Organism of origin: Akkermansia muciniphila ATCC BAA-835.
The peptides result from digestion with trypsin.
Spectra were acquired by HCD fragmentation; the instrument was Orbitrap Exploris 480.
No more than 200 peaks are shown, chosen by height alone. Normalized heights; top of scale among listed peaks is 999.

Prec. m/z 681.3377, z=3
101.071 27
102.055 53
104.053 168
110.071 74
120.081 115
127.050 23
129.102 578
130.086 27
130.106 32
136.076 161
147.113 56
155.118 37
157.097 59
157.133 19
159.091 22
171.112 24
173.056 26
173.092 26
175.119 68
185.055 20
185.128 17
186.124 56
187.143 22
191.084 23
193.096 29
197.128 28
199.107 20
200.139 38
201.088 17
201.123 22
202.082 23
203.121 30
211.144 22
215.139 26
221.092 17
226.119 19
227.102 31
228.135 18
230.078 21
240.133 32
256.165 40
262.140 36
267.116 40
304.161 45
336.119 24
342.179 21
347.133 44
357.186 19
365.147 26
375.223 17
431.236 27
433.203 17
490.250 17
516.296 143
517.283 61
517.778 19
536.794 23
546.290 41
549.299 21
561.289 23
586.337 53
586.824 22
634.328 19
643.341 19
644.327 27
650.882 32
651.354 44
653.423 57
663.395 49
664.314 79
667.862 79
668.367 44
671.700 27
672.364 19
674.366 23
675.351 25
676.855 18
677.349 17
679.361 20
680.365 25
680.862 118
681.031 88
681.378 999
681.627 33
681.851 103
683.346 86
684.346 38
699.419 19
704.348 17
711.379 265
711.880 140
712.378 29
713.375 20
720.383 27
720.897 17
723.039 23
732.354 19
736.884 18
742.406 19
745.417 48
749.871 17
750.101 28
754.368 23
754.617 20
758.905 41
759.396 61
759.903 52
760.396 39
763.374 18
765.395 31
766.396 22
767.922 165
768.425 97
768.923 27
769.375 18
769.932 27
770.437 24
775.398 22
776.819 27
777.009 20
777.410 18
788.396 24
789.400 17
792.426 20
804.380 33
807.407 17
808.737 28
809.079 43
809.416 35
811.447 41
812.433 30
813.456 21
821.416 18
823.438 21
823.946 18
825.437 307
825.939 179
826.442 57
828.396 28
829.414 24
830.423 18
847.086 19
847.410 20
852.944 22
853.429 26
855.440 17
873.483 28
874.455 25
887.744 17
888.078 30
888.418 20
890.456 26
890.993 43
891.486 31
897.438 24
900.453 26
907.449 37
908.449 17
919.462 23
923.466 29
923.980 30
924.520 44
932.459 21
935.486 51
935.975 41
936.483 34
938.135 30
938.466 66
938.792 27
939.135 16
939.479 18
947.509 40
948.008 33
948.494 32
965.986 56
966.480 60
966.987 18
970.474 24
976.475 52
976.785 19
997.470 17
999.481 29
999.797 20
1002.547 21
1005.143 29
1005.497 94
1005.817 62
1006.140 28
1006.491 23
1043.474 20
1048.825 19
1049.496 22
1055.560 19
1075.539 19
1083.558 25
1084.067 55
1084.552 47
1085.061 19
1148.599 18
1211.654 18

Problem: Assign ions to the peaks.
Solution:
m/z 175.119: y1 +R
m/z 431.236: y4 +AQG
m/z 536.794: y10^2
m/z 586.337: y11^2 +V
m/z 667.862: y12^2 +Y
m/z 711.379: y13^2 +S
m/z 767.922: y14^2 +L
m/z 825.437: y15^2 +D
m/z 935.486: y17^2 +GY
m/z 173.056: b2 +GD
m/z 230.078: b3 +G
m/z 855.440: y8-17
m/z 1055.560: y10-17
m/z 202.082: a3
m/z 336.119: int(DGY)
m/z 101.071: immonium Q
m/z 136.076: immonium Y
m/z 668.367: y12^2 iso1
m/z 711.880: y13^2 iso1
m/z 712.378: y13^2 iso2
m/z 768.425: y14^2 iso1
m/z 768.923: y14^2 iso2
m/z 825.939: y15^2 iso1
m/z 826.442: y15^2 iso2

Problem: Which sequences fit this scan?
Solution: GDGYDLSYVTVAVRDAQGR, probability 0.99